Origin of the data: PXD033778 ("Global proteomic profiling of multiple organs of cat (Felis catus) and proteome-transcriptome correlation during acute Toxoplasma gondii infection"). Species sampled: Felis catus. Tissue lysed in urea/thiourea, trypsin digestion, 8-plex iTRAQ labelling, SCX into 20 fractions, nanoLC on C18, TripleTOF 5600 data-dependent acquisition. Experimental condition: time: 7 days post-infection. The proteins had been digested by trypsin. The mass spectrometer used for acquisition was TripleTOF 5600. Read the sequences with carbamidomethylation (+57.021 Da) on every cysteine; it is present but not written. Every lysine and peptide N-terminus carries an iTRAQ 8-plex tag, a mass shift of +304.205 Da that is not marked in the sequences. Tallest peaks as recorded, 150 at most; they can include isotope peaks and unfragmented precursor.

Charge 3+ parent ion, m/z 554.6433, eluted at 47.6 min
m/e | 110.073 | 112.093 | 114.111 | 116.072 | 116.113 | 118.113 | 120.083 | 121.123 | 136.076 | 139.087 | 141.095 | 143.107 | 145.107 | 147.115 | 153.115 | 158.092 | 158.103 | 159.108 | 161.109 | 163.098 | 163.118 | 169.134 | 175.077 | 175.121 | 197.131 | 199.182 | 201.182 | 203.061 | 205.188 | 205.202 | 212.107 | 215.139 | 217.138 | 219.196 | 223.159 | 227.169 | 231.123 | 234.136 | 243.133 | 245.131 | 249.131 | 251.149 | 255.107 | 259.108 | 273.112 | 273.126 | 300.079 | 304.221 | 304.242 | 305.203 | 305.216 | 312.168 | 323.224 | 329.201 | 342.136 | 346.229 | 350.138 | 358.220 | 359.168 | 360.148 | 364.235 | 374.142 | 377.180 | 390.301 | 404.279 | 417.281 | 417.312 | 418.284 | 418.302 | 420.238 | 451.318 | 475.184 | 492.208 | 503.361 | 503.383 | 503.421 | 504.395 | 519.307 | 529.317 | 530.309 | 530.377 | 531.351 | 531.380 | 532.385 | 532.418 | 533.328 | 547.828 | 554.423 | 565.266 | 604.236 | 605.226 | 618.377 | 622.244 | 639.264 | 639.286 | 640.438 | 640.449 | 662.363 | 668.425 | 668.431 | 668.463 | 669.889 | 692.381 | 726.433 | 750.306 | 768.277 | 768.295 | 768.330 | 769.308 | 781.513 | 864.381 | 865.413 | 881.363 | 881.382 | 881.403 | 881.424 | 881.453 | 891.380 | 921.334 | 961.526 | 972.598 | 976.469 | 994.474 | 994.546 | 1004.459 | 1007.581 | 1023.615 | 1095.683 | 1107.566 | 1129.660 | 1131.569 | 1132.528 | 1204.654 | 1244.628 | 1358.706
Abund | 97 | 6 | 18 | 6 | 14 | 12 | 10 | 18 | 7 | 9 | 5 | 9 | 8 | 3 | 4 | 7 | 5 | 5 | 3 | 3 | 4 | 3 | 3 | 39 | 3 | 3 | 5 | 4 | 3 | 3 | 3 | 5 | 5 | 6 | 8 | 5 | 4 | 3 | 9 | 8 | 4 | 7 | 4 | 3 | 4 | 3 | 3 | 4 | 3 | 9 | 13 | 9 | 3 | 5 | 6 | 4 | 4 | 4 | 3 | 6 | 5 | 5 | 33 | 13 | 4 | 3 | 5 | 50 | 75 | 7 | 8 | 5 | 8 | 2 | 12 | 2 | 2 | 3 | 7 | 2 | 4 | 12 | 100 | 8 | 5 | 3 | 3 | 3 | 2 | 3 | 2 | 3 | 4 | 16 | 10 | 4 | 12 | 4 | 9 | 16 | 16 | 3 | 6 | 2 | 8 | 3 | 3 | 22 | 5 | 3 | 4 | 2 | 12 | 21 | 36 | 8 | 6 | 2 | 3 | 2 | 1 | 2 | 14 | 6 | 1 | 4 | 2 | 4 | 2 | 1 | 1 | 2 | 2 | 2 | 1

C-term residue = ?
Arginine (R)

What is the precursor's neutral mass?
1660.908 Da, obtained as 3 × (m/z − 1.00728).

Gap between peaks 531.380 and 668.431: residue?
Observed difference: 137.051. Matching residue: histidine (H). Residue mass: 137.059.

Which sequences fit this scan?
LLHILEFDSDR
ID confidence: 99%

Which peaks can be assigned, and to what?
mz,ion
175.121,y1
377.180,y3
492.208,y4
639.264,y5
768.330,y6
881.403,y7
994.474,y8
1131.569,y9
1244.628,y10
418.302,b1
531.380,b2
668.431,b3
781.513,b4
158.092,y1-NH3
359.168,y3-H2O
360.148,y3-NH3
475.184,y4-NH3
622.244,y5-NH3
750.306,y6-H2O
864.381,y7-NH3
976.469,y8-H2O
390.301,a1
503.383,a2
640.449,a3
215.139,internal LE-CO
243.133,internal LE
251.149,internal LH
350.138,internal FDS
364.235,internal LHI
110.073,immonium H
305.216,whole tag
114.111,tag reporter
116.113,tag reporter
118.113,tag reporter
532.385,b2+i

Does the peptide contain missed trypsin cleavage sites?
Count: 0.

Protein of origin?
Phospholipid-transporting ATPase (ATP11B, A0ABI7Z1W3), residues 566 to 576.

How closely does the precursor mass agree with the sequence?
The theoretical value, m/z 554.6437, yields a relative error of -0.6 ppm.